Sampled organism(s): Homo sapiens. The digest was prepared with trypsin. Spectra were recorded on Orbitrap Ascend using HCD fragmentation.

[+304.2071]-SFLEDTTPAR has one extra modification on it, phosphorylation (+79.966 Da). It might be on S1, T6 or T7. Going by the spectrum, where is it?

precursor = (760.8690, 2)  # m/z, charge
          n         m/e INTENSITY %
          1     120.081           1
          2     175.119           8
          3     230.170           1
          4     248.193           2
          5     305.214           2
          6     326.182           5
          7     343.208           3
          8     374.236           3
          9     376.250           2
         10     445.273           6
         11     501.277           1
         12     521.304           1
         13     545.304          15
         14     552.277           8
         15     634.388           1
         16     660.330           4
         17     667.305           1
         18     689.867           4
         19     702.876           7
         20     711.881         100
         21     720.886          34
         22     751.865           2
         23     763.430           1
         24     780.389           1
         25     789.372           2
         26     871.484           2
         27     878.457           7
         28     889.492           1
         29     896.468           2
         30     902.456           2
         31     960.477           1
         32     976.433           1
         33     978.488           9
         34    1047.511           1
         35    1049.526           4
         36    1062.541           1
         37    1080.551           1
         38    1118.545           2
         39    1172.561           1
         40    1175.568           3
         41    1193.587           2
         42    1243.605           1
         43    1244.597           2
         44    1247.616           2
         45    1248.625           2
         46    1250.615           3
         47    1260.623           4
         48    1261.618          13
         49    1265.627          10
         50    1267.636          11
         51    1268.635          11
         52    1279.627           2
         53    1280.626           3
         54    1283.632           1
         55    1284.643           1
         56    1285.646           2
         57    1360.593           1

It is on S1, making the peptide [+304.2071]-S[+79.9663]FLEDTTPAR. The evidence from y5 at 545.304, y6 at 660.330 and y9 at 1049.526 fits S1 and not T6. Agreement with y5 at 545.304, y6 at 660.330 and y9 at 1049.526 is found for S1 but not for T7.

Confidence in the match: 0.99
Labelled peaks:
711.881: prec-H3PO4 2+
545.304: y5
175.119: y1
878.457: b5-H3PO4
326.182: y3-NH3
1049.526: y9
660.330: y6
343.208: y3
902.456: y8
789.372: y7
751.865: prec-H2O 2+
305.214: cleaved tag
763.430: b4-H3PO4
634.388: b3-H3PO4
521.304: b2-H3PO4
1080.551: b7-H3PO4
976.433: b5
120.081: immonium F